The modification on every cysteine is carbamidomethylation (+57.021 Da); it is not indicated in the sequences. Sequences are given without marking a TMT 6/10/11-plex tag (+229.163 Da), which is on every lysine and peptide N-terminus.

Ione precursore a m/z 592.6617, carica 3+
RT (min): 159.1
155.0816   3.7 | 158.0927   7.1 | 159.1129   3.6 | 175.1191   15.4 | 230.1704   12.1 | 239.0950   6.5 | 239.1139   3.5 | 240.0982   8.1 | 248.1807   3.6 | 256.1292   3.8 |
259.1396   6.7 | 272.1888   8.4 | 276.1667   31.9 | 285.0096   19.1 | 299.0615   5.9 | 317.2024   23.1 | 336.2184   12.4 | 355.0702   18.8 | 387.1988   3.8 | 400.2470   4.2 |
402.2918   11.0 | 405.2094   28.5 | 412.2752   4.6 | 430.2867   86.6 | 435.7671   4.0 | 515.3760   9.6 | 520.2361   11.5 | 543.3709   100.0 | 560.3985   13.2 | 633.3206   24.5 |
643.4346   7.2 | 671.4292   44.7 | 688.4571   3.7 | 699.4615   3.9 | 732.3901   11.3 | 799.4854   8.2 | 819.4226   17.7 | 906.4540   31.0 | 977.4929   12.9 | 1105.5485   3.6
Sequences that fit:
- SLLQQASSVLDETR (0.99)
Mods: only the fixed ones
Formula: C72[13C]4H131N20[15N]O27
Calculated mass: 1774.9628 Da
Error: +0.3 ppm
Intensity explained: 80%
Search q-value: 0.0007
Neutral mass: 1774.963 Da
Peptide ends: one end was not made by the enzyme
Peak identities:
y1 +R: 175.1191
y2 +T: 276.1667
y3 +E: 405.2094
y4 +D: 520.2361
y5 +L: 633.3206
y6 +V: 732.3901
y7 +S: 819.4226
y8 +S: 906.4540
y9 +A: 977.4929
y10 +Q: 1105.5485
b1 +S: 317.2024
b2 +L: 430.2867
b3 +L: 543.3709
b4 +Q: 671.4292
b5 +Q: 799.4854
y1-NH3: 158.0927
y2-NH3: 259.1396
y3-H2O: 387.1988
b2-H2O: 412.2752
a2: 402.2918
a3: 515.3760
a4: 643.4346
cleaved tag: 230.1704

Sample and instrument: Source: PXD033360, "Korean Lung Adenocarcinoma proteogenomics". The analysed material came from Homo sapiens. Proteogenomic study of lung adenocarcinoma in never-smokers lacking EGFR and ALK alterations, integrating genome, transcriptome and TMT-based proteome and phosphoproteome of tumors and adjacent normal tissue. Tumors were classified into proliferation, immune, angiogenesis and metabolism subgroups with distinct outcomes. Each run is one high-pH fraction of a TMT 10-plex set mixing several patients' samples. Conditions of this sample: material: lung tissue; clinical group: never-smoker lung adenocarcinoma without EGFR or ALK alteration; extract: tryptic peptides, high-pH reversed-phase fraction, global proteome; fraction: 5. Digested with trypsin. Peptides were fragmented with HCD and the spectra were recorded on Q Exactive.